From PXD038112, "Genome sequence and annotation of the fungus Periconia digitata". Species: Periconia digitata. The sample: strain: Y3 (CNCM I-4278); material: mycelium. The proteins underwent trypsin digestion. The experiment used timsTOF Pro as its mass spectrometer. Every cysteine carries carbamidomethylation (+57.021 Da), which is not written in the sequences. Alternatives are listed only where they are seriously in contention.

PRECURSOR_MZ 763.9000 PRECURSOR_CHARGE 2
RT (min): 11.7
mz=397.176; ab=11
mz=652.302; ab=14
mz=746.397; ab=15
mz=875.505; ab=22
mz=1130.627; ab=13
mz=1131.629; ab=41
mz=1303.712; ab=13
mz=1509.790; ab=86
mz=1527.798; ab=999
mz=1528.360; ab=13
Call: HSTAPSAPAPAPAPVR (uncertain, 60%)
Precursor neutral mass: 1525.785 Da
Labelled peaks:
y9 875.505
b7 652.302
y12 1130.627
b4 397.176